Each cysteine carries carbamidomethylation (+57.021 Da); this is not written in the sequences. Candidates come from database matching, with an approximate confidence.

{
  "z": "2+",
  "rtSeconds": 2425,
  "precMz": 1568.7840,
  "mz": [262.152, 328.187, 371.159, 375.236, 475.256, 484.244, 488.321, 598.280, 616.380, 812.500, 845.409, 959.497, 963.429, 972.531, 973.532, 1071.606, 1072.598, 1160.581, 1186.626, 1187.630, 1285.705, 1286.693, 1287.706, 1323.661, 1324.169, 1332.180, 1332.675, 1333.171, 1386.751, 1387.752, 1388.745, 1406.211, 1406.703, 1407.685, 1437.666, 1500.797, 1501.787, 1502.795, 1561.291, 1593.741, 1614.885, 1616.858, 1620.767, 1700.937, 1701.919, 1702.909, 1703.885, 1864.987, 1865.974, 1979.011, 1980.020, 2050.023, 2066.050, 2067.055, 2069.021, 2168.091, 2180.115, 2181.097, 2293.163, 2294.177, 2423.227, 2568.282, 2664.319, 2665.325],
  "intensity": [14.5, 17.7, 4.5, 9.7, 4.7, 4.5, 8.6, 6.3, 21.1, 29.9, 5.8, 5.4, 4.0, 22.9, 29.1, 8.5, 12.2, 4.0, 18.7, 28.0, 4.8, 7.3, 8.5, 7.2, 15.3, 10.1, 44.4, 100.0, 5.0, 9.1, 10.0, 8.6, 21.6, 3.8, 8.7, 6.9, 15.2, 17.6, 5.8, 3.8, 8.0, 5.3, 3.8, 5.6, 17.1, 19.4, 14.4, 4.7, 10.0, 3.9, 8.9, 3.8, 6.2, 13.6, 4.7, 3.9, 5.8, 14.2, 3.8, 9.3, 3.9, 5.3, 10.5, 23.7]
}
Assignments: y2 (262.15); y3 (375.24); y4 (488.32); y6 (616.38); y8 (812.50); y9 (972.53); y10 (1071.61); y11 (1186.63); y12 (1285.71); y13 (1386.75); y14 (1500.80); b3 (328.19); b4 (475.26); b8 (845.41); internal PGSE (371.16); internal PGSEL (484.24)
Leading candidate: IDVFPGSELNSNYSLNTVDVCPVGALLSR
Certainty: 0.99
Modifications: only the fixed ones; Elemental formula: C137H218N36O46S; Theoretical neutral mass: 3135.5547 Da; Precursor mass error: -0.4 ppm; Share of listed intensity explained: 24%; Bond coverage: 14 of 28; Residues whose order the peaks leave open: I1-V3, P5-E8, L9-L15, P22-V23, G24-A25, S28-R29

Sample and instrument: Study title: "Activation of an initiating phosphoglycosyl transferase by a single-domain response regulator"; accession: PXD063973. The sample was prepared from Myxococcus xanthus DK 1622. Recorded for this sample: strain: DK1622 background; material: cells. Protease: trypsin. For these measurements the instrument was Orbitrap Exploris 480 and fragmentation was done by HCD.